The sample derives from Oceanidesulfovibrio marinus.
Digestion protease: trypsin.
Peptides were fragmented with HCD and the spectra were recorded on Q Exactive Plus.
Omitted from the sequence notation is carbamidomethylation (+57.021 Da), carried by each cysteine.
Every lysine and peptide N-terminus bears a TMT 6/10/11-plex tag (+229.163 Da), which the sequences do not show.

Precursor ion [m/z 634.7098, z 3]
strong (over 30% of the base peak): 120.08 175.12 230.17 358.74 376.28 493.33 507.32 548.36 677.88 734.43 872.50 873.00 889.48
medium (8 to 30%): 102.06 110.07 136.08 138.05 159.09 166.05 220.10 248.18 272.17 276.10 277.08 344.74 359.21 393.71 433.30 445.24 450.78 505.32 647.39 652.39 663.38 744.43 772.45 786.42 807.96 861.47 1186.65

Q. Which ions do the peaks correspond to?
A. 175.12 -> y1; 548.36 -> y4; 663.38 -> y5; 889.48 -> y7; 445.24 -> y7²⁺; 1186.65 -> y10; 772.45 -> y11²⁺; 359.21 -> b1; 358.74 -> b2²⁺; 450.78 -> b4²⁺; 507.32 -> b5²⁺; 677.88 -> b8²⁺; 734.43 -> b9²⁺; 807.96 -> b10²⁺; 102.06 -> E immonium; 120.08 -> F immonium; 230.17 -> intact tag

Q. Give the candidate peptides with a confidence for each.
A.
1) EKPSLPEDIFIR 99%

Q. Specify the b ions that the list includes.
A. b1, b2, b4, b5, b8, b9 and b10.

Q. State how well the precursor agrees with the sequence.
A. The error is +2.5 ppm relative to the theoretical m/z of 634.7082.

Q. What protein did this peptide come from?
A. AlgX/AlgJ SGNH hydrolase-like domain-containing protein (DQK91_00725, A0A6P1ZL26), residues 380 to 391; number of other genes with the same peptide: 1.